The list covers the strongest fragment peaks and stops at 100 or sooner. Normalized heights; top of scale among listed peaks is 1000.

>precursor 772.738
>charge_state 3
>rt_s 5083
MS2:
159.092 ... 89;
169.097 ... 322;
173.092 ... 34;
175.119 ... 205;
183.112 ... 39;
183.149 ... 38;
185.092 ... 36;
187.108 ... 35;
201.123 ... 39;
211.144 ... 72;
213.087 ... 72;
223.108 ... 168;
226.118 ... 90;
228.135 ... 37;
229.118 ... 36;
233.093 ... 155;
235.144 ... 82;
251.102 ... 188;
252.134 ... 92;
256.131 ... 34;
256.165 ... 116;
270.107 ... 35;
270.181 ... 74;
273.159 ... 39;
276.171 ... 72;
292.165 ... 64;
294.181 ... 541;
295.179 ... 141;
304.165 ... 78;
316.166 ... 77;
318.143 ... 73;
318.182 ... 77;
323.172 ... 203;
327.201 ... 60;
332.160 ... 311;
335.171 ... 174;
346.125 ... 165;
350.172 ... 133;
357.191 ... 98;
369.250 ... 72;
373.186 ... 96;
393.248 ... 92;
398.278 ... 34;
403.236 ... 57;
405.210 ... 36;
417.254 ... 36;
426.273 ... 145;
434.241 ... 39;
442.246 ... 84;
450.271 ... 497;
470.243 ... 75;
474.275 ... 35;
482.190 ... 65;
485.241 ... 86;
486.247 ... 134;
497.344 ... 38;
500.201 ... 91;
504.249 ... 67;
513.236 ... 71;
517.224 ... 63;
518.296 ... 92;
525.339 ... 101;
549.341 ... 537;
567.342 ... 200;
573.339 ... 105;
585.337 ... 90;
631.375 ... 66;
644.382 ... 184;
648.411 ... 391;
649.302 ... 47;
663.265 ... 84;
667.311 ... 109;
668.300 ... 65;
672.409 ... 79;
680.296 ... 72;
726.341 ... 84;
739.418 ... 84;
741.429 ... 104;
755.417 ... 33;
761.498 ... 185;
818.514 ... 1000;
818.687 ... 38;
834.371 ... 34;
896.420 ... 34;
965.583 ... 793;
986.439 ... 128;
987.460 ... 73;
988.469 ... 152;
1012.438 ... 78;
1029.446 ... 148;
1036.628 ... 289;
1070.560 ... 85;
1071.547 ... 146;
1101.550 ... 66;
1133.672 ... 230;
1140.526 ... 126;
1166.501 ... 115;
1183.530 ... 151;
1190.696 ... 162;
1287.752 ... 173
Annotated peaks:
* 294.181 = y2 +FK
* 393.248 = y3 +V
* 450.271 = y4 +G
* 549.341 = y5 +V
* 648.411 = y6 +V
* 761.498 = y7 +L
* 818.514 = y8 +G
* 965.583 = y9 +F
* 1036.628 = y10 +A
* 1133.672 = y11 +P
* 567.342 = y11++
* 1190.696 = y12 +G
* 1287.752 = y13 +P
* 644.382 = y13++
* 251.102 = b2 +YS
* 350.172 = b3 +V
* 513.236 = b4 +Y
* 1029.446 = b8
* 1183.530 = b10 +PG
* 276.171 = y2-H2O
* 631.375 = y6-NH3
* 233.093 = b2-H2O
* 332.160 = b3-H2O
* 667.311 = b5-NH3
* 896.420 = b7-H2O
* 1012.438 = b8-NH3
* 1166.501 = b10-NH3
* 223.108 = a2
* 485.241 = a4
* 169.097 = int PA
* 185.092 = int DP-CO
* 187.108 = int SV
* 213.087 = int DP
* 226.118 = int GPA
* 252.134 = int PGP
* 256.165 = int VVG
* 270.107 = int DPG
* 270.181 = int GLV
* 273.159 = int K[+43.0058]T
* 304.165 = int GVF
* 316.166 = int PAF
* 318.182 = int FGL
* 323.172 = int PGPA
* 335.171 = int YK[+43.0058]
* 346.125 = int TED
* 369.250 = int GLVV
* 373.186 = int GPAF
* 403.236 = int VGVF
* 434.241 = int VYK[+43.0058]
* 470.243 = int PGPAF
* 517.224 = int K[+43.0058]TED
* 585.337 = int PAFGLV
Ranking:
  YSVYK[+43.0058]TEDPGPAFGLVVGVFK (confidence 0.90)
Modifications: carbamylation on K5
Monoisotopic mass: 2315.1838 Da
Bond coverage: 15 of 20
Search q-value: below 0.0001
Precursor neutral mass: 2315.192 Da
Stretches of unproven order: Y1-S2, K5-D8, F20-K21

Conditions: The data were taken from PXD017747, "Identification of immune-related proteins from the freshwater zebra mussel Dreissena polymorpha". Sample origin: Dreissena polymorpha. Digestion enzyme: trypsin. Instrument used: Q Exactive HF.